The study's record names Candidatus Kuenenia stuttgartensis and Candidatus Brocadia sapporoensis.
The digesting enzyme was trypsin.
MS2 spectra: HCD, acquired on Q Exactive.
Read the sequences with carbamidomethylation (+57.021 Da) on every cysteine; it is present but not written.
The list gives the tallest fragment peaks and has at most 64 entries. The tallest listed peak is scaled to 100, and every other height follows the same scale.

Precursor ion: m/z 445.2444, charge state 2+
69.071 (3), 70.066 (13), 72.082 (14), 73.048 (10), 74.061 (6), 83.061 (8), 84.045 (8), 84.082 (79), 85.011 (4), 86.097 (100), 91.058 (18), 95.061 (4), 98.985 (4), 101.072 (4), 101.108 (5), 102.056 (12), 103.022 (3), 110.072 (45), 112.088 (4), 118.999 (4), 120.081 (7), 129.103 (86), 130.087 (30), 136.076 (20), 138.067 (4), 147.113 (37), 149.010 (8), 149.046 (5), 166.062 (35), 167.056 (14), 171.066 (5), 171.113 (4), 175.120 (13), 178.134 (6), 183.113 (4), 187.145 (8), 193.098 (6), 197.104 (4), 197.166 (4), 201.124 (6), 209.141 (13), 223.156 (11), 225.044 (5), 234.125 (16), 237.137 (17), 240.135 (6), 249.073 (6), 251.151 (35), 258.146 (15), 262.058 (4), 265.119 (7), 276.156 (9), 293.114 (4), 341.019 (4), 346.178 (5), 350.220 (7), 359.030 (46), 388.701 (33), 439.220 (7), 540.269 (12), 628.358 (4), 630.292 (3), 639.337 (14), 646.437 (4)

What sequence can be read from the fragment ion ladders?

Precursor m/z = 445.2444, charge = 2+, neutral mass = 888.474 Da.

The y series is read from the C-terminus and starts from water plus a proton (19.018):
y1 147.113: +128.095 = K
y2 276.156: +129.043 = E
y3 439.220: +163.064 = Y
y4 540.269: +101.049 = T
y5 639.337: +99.068 = V
Delta mass, final y ion to intact peptide (MH+): 250.14 = tentatively H + L/I, order unknown

b series, read from the N-terminus, starting from a proton (1.007):
b2 251.151: +250.144 = tentatively H + L/I, order unknown
b3 350.220: +99.069 = V

Combined: [250.144 Da]VTYEK. These steps give only the mass of each gap.

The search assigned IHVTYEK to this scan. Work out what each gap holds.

250.144 Da is IH, whose residues add up to 250.143.
Whole peptide: calculated 888.471 Da, measured 888.474.

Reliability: 0.99
Interpreted peaks: 72.082 (Imm-V) | 74.061 (Imm-T) | 84.045 (Imm-E-H2O) | 84.082 (Imm-K-NH3) | 86.097 (Imm-L/I) | 101.108 (Imm-K) | 102.056 (Imm-E) | 110.072 (Imm-H) | 129.103 (y1-H2O+) | 130.087 (y1-NH3+) | 136.076 (Imm-Y) | 147.113 (y1+) | 183.113 (int. VT-H2O) | 201.124 (int. VT) | 209.141 (int. HV-CO) | 223.156 (a2+) | 237.137 (int. HV) | 251.151 (b2+) | 258.146 (y2-H2O+) | 265.119 (int. TY) | 276.156 (y2+) | 293.114 (int. YE) | 350.220 (b3+) | 388.701 (y6++) | 439.220 (y3+) | 540.269 (y4+) | 639.337 (y5+)